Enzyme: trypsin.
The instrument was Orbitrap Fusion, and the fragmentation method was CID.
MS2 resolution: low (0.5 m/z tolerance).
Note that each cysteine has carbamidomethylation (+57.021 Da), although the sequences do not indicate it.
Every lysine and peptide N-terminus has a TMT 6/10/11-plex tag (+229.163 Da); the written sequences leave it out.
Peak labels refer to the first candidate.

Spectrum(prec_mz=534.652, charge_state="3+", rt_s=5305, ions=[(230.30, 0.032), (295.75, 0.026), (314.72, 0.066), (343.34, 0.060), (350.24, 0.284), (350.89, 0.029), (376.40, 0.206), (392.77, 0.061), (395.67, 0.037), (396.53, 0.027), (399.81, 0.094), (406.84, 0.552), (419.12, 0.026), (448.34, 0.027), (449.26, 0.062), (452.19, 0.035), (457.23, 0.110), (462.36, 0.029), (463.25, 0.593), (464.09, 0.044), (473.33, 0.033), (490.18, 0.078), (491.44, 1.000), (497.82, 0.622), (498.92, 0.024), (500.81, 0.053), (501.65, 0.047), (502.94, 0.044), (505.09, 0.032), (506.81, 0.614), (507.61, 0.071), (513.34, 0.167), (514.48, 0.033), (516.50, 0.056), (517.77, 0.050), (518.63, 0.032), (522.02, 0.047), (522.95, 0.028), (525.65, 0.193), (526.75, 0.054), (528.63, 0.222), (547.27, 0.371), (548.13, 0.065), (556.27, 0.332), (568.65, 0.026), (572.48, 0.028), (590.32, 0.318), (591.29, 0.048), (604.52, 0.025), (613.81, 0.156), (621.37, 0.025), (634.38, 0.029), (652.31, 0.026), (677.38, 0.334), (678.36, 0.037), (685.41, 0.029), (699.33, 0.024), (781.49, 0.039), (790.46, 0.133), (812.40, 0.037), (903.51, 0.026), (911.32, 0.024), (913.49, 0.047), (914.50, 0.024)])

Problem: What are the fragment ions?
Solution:
- 376.40: y1 +K
- 491.44: y2 +D
- 590.32: y3 +V
- 677.38: y4 +S
- 790.46: y5 +L
- 903.51: y6 +L
- 699.33: b4
- 350.24: b4²⁺
- 812.40: b5 +L
- 406.84: b5²⁺
- 463.25: b6²⁺ +L
- 506.81: b7²⁺ +S
- 556.27: b8²⁺ +V
- 497.82: b7-H2O²⁺
- 547.27: b8-H2O²⁺
- 613.81: b9²⁺ or y9²⁺
- 528.63: prec-H2O³⁺
- 591.29: y3 iso1
- 678.36: y4 iso1

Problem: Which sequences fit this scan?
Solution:
- FHNALLSVDK (almost certain, 99%)

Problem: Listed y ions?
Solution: y1, y2, y3, y4, y5 and y6.